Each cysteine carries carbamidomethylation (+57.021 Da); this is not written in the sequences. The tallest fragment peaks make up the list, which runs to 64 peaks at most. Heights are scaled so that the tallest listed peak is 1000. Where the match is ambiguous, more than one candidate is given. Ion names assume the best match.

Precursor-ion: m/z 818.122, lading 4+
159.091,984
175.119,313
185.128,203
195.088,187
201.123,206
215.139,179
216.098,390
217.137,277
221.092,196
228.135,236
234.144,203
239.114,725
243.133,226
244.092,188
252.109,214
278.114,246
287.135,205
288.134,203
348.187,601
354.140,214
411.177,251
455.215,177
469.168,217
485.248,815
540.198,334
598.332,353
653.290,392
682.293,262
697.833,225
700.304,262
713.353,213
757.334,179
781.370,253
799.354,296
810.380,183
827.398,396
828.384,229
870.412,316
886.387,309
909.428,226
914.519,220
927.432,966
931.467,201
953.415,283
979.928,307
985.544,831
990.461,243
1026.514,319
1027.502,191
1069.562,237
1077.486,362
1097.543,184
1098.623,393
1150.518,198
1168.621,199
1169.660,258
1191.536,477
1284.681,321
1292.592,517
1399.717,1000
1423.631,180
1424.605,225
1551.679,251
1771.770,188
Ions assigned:
159.091,immonium W
201.123,int(TV)
216.098,int(NT)
221.092,int(GY)
228.135,int(VAG)
234.144,y2
252.109,int(HN)
278.114,int(YN)
287.135,int(ANT)
288.134,int(TW)
348.187,y3
411.177,b3
455.215,b9-H2O++
485.248,y4
598.332,y5
653.290,y17+++
682.293,b6-H2O
700.304,b6
713.353,y6
781.370,b7-H2O
810.380,y7-NH3
827.398,y7
870.412,b8
886.387,y16++
909.428,b9-H2O
927.432,b9
990.461,y8
1026.514,b10
1077.486,y9
1097.543,b11
1191.536,y10
1292.592,y11
1423.631,y12
1551.679,y14
1771.770,y16
Top hit: ICHSTTVAGVANTWGYGAMTNSYNDIHNSK (confidence 0.99)
Mods: only the fixed ones | Formula: C139H209N41O47S2 | Matched intensity: 57% | Bonds covered: 20 of 29 | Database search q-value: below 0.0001 | Source protein: Formate dehydrogenase, alpha subunit, putative (SPO1796, Q5LSH2) | Protein positions: 197-226 | Neutral mass: 3268.459 Da

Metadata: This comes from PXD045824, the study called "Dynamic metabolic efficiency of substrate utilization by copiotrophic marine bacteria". Species in the dataset: Alteromonas macleodii and Ruegeria pomeroyi DSS-3. Sample details: strain: DSS-3; material: cells; medium: glucose + acetate. Digestion: trypsin. The instrument used was Orbitrap Fusion.